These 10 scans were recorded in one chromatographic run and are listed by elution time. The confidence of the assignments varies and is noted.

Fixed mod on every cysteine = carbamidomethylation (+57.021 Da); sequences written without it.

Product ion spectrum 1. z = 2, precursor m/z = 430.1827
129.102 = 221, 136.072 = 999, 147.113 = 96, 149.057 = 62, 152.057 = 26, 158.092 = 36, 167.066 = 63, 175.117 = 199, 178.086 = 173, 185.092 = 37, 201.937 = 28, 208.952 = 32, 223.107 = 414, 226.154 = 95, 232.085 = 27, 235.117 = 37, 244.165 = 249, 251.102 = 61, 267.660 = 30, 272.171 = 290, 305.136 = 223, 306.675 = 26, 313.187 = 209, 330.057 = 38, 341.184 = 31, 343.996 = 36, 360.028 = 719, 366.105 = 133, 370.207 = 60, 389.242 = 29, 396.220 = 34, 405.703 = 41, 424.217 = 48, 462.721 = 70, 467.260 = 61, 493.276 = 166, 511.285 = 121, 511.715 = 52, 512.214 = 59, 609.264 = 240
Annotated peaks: 147.113 y1 +K, 244.165 y2 +P, 512.214 y4 +TS[Phospho], 609.264 y5 +P, 305.136 y5++, 251.102 b2 +YS, 129.102 y1-H2O, 226.154 y2-H2O, 313.187 y3-H3PO4, 511.285 y5-H3PO4, 223.107 a2, 366.105 int. PTS[Phospho]
Matches:
- YSPTS[Phospho]PK (prob. 0.95)
Modifications: phosphorylation on S5
Precursor error: -1.9 ppm
Protein: DNA-directed RNA polymerase II subunit RPB1 (POLR2A, P24928)

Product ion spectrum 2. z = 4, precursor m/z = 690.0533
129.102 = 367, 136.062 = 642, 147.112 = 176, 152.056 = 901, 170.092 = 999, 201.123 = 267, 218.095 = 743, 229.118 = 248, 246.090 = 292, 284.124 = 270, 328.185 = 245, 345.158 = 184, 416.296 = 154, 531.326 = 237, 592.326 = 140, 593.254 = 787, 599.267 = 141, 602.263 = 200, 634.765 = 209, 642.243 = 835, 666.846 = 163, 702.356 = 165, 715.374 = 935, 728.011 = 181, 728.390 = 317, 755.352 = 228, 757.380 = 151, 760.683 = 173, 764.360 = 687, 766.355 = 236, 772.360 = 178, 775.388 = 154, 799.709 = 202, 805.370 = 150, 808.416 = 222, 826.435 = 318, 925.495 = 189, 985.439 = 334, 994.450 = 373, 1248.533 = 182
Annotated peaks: 147.112 y1 +K, 416.296 y3 +RL, 531.326 y4 +D, 775.388 y6 +ED, 246.090 b2 +NM, 345.158 b3 +V, 129.102 y1-H2O, 757.380 y6-H2O, 1248.533 y11-H3PO4, 994.450 y17-H3PO4++, 218.095 a2
Matches:
- NMVDLVNTHHLHSSS[Phospho]DDEDDRLK (prob. 0.35)
- NMVDLVNTHHLHS[Phospho]SSDDEDDRLK (prob. 0.25)
- NMVDLVNTHHLHSS[Phospho]SDDEDDRLK (prob. 0.25)
- anything else (prob. 0.15)
Localization is not certain.
Protein: Serine/threonine-protein phosphatase 6 regulatory subunit 1 (PPP6R1, Q9UPN7)
Location: 517-539

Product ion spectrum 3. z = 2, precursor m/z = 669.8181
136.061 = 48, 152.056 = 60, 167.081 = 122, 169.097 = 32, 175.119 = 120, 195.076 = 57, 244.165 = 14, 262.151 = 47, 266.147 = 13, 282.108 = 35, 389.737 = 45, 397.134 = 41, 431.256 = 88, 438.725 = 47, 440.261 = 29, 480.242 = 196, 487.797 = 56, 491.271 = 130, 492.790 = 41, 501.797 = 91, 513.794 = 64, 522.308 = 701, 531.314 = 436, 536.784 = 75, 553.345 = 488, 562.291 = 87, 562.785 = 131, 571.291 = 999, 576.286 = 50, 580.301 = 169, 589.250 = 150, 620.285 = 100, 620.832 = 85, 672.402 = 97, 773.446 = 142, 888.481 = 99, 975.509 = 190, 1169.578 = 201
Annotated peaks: 175.119 y1 +R, 262.151 y2 +S, 672.402 y6, 773.446 y7 +T, 888.481 y8 +D, 975.509 y9 +S, 536.784 y10++ +P, 620.285 y11++ +S[Phospho], 553.345 y5-H2O, 571.291 y11-H3PO4++, 169.097 b2-H3PO4, 266.147 b3-H3PO4, 620.832 p-H3PO4++
Matches:
- VS[Phospho]PSDTTPLVSR (prob. 0.99)
Modifications: phosphorylation on S2
Precursor error: -0.9 ppm
Protein: Chromodomain-helicase-DNA-binding protein 8 (CHD8, Q9HCK8)
Location: 2045-2056

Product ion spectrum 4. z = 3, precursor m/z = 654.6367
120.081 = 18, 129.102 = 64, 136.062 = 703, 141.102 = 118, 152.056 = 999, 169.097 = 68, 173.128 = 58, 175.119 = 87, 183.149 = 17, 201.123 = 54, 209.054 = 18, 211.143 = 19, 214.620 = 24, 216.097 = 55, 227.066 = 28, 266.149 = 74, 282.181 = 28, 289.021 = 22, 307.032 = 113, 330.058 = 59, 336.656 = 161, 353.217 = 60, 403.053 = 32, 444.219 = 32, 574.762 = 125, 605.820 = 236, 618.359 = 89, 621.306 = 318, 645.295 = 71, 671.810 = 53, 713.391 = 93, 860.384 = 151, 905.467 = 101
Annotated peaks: 175.119 y1 +R, 169.097 b2 +AP, 266.149 b3 +P, 618.359 b7, 905.467 b10 +ASE, 444.219 y4-H3PO4, 645.295 y6-H3PO4, 860.384 y8-H3PO4, 141.102 a2
Matches:
- APPAPLAASEVTNSNS[Phospho]AER (prob. 0.70)
- APPAPLAASEVTNS[Phospho]NSAER (prob. 0.15)
Localization is not certain.
Protein: Inner nuclear membrane protein Man1 (LEMD3, Q9Y2U8)
Location: 172-190

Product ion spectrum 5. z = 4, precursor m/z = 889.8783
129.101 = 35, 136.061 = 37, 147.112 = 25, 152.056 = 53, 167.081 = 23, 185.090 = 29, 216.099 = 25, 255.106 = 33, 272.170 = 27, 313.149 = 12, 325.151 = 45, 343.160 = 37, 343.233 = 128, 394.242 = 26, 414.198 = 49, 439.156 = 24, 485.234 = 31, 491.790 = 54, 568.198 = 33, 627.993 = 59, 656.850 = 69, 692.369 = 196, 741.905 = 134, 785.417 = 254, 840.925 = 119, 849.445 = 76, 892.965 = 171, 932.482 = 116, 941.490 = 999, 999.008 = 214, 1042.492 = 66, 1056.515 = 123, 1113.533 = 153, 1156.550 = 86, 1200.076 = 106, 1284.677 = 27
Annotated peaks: 272.170 y2 +PR, 491.790 y8++, 656.850 y11++ +SQD, 692.369 y12++ +A, 741.905 y13++ +V, 785.417 y14++ +S, 849.445 y15++ +Q, 892.965 y16++ +S, 941.490 y17++ +P, 627.993 y17+++, 999.008 y18++ +D, 1056.515 y19++ +D, 1113.533 y20++ +N, 840.925 y15-NH3++, 932.482 y17-H2O++, 167.081 int. PS-H2O, 185.090 int. PS, 216.099 int. QS, 313.149 int. PSQ
Matches:
- DS[Phospho]SGQEDETQSSNDDPSQSVASQDAQEIIRPR (prob. 0.25)
- DSS[Phospho]GQEDETQSSNDDPSQSVASQDAQEIIRPR (prob. 0.20)
- DSSGQEDETQSS[Phospho]NDDPSQSVASQDAQEIIRPR (prob. 0.15)
- DSSGQEDETQS[Phospho]SNDDPSQSVASQDAQEIIRPR (prob. 0.15)
- anything else (prob. 0.25)
Localization is not certain.

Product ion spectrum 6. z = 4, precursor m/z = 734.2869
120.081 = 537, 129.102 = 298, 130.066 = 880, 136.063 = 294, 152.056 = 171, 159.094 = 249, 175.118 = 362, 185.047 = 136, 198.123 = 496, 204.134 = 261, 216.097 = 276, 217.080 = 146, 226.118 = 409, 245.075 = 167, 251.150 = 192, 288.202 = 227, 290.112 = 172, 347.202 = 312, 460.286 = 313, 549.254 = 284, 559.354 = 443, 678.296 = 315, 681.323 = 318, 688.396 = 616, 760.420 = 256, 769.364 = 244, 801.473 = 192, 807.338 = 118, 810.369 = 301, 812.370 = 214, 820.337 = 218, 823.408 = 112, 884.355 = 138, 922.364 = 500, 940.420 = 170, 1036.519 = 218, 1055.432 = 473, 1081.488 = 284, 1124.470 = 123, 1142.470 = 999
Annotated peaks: 204.134 y2 +GK, 549.254 y5 +SEE, 678.296 y6 +E, 807.338 y7 +E, 922.364 y8 +D, 251.150 b2 +LH, 129.102 y1-H2O, 120.081 imm. F, 159.094 imm. W
Matches:
- LHKTEDGGWEWS[Phospho]DDEFDEESEEGK (prob. 0.50)
- LHKT[Phospho]EDGGWEWSDDEFDEESEEGK (prob. 0.35)
Localization is not certain.
Protein: Serine/threonine-protein kinase OSR1 (OXSR1, O95747)
Location: 328-351

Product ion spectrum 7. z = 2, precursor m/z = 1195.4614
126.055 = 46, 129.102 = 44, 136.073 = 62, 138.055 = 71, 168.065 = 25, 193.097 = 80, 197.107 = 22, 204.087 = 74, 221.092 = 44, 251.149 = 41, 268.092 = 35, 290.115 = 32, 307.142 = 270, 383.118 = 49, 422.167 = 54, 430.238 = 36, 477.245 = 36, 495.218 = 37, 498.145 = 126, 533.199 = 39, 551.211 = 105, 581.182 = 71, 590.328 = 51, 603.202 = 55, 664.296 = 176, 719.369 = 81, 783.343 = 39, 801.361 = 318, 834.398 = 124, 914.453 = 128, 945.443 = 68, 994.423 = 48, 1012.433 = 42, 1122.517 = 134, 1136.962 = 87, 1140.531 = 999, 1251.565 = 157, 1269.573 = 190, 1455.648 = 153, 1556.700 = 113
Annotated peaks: 307.142 y2 +CK, 422.167 y3 +D, 551.211 y4 +E, 664.296 y5 +L, 801.361 y6 +H, 1140.531 y9 +PEI, 1269.573 y10 +E, 1455.648 y11 +W, 1556.700 y12 +T, 221.092 b2 +GY, 129.102 y1-H2O, 290.115 y2-NH3, 533.199 y4-H2O, 783.343 y6-H2O, 1122.517 y9-H2O, 1251.565 y10-H2O, 193.097 a2, 251.149 int. IH, 477.245 int. PEIH, 495.218 int. HLED, 590.328 int. PEIHL, 719.369 int. PEIHLE, 136.073 imm. Y
Matches:
- GYTS[Phospho]DDDTWEPEIHLEDCK (prob. 0.65)
- GYT[Phospho]SDDDTWEPEIHLEDCK (prob. 0.30)
Localization is not certain.
Protein: M-phase phosphoprotein 8 (MPHOSPH8, Q99549)
Location: 82-100

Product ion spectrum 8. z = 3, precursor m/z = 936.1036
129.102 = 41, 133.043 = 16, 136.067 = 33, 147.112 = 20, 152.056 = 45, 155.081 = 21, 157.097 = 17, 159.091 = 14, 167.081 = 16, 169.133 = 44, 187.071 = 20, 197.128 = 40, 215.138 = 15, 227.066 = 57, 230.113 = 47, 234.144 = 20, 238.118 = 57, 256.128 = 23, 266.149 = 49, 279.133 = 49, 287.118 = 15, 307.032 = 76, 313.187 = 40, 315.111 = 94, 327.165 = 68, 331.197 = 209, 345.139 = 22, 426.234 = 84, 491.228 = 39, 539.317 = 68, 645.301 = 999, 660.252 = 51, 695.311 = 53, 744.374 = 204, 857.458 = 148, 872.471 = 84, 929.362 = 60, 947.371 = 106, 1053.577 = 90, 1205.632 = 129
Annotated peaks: 147.112 y1 +K, 234.144 y2 +S, 331.197 y3 +P, 491.228 y4 +C, 645.301 y6 +PG, 744.374 y7 +V, 857.458 y8 +L, 1053.577 y10 +PV, 187.071 b2 +AD, 660.252 b6, 947.371 b8 +WT, 129.102 y1-H2O, 313.187 y3-H2O, 157.097 y3-H2O++, 929.362 b8-H2O, 155.081 int. PG, 169.133 int. PV-CO, 197.128 int. PV, 215.138 int. LT, 230.113 int. TQ, 238.118 int. TPG-H2O, 256.128 int. TPG, 315.111 int. PGC, 327.165 int. PGTA, 345.139 int. DTQ, 426.234 int. PGTAV, 539.317 int. PGTAVL, 133.043 imm. C(cam), 159.091 imm. W
Matches:
- ADTQDEWTPGTAVLTS[Phospho]PVLVPGCPSK (prob. 0.75)
- ADTQDEWTPGTAVLT[Phospho]SPVLVPGCPSK (prob. 0.15)
- anything else (prob. 0.10)
Localization is not certain.
Protein: Methyl-CpG-binding domain protein 1 (MBD1, Q9UIS9)
Location: 503-528

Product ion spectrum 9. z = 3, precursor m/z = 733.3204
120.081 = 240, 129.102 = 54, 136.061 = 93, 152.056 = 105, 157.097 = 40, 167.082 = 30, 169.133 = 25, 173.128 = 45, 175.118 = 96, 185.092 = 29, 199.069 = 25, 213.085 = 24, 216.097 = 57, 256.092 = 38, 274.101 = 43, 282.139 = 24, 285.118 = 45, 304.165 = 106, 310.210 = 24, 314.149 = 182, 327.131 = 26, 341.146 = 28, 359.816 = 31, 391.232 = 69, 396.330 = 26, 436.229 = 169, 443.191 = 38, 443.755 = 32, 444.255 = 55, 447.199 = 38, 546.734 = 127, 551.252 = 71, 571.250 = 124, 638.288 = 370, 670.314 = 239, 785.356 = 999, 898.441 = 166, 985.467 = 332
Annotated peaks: 175.118 y1 +R, 436.229 y3 +NF, 551.252 y4 +D, 638.288 y5 +S, 785.356 y6 +F, 898.441 y7 +L, 985.467 y8 +S, 167.082 b2-H3PO4, 314.149 b3-H3PO4, 443.191 b4-H3PO4, 571.250 b6-H3PO4, 670.314 b7-H3PO4, 216.097 int. SQ, 120.081 imm. F
Matches:
- S[Phospho]PFEGAVTESQSLFSDNFR (prob. 0.98)
Modifications: phosphorylation on S1
Precursor error: +1.3 ppm
Protein: CCR4-NOT transcription complex subunit 4 (CNOT4, O95628)
Location: 324-342

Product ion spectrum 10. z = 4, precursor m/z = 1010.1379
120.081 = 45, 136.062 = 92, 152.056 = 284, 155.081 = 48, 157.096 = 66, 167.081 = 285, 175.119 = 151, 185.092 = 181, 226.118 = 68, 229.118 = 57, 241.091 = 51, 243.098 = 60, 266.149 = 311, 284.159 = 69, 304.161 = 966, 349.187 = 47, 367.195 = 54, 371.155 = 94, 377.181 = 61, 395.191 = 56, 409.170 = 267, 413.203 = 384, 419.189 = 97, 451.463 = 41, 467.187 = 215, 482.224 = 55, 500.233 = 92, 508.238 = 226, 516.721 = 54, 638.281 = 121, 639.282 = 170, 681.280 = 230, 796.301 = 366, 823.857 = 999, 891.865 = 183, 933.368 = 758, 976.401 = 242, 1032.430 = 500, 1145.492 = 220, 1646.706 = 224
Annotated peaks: 175.119 y1 +R, 304.161 y2 +E, 419.189 y3 +D, 681.280 y5 +FD, 933.368 y7 +HD, 467.187 y7++, 1032.430 y8 +V, 516.721 y8++, 1646.706 y14, 823.857 y14++, 243.098 b2 +[Acetyl]-AE, 409.170 b4-H3PO4, 508.238 b5-H3PO4, 155.081 int. PG, 157.096 int. PS-CO, 167.081 int. PS-H2O, 185.092 int. PS, 229.118 int. VE, 371.155 int. DPSA, 120.081 imm. F
Matches:
- [Acetyl]-AEPS[Phospho]VESSS[Phospho]PGGSATSDDHEFDPSADMLVHDFDDER (prob. 0.25)
- [Acetyl]-AEPSVESSS[Phospho]PGGSATS[Phospho]DDHEFDPSADMLVHDFDDER (prob. 0.05)
- [Acetyl]-AEPSVESSS[Phospho]PGGS[Phospho]ATSDDHEFDPSADMLVHDFDDER (prob. 0.05)
- [Acetyl]-AEPSVESS[Phospho]S[Phospho]PGGSATSDDHEFDPSADMLVHDFDDER (prob. 0.05)
- anything else (prob. 0.60)
Localization is not certain.

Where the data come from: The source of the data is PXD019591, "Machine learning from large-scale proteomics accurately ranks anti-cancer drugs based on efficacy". This one is from Homo sapiens. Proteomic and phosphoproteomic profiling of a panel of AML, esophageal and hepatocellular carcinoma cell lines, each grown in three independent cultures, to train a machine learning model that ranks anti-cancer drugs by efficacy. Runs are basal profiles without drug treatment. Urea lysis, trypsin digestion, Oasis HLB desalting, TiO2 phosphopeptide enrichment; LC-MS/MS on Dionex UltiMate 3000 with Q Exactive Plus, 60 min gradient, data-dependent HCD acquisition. Sample details: material: cancer cell line. Enzyme: trypsin. Measurements were performed with Q Exactive Plus as the instrument.